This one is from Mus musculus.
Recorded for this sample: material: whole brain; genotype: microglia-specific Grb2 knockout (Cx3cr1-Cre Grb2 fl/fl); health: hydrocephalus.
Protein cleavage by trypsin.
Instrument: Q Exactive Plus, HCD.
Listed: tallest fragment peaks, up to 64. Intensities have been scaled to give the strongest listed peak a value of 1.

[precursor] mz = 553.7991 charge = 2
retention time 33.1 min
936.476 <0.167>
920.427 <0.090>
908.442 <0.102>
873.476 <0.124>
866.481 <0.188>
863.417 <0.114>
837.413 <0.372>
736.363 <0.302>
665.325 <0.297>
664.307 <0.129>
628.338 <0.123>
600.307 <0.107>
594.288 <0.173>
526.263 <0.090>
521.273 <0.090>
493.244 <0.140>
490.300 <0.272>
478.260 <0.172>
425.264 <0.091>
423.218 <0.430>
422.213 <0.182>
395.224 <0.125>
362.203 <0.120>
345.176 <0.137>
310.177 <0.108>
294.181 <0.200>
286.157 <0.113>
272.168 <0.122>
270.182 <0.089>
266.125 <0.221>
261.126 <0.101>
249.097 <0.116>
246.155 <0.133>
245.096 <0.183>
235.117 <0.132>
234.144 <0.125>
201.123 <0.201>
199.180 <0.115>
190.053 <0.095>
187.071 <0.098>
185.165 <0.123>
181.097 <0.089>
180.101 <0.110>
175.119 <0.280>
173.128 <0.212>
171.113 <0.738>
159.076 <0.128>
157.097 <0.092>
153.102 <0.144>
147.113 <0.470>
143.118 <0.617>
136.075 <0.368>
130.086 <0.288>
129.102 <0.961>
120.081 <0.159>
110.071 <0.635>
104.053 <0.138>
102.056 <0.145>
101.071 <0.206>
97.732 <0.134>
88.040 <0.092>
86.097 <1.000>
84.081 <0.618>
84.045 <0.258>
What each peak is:
147.113  y1 +K
234.144  y2 +S
362.203  y3 +Q
493.244  y4 +M
594.288  y5 +T
665.325  y6 +A
736.363  y7 +A
837.413  y8 +T
936.476  y9 +V
171.113  b2 +AV
270.182  b3 +V
129.102  y1-H2O
130.086  y1-NH3
345.176  y3-NH3
153.102  b2-H2O
143.118  a2
84.045  immonium Q-NH3
84.081  immonium K-NH3
101.071  immonium Q
104.053  immonium M
Proposed peptide: AVVTAATMQSK (prob. 99%)
Modified residues: none | Molecular formula: C46H83N13O16S | Theoretical neutral mass: 1105.5801 Da | Bond coverage: 9 of 10 | Protein match: Metabotropic glutamate receptor 8 (Grm8, P47743)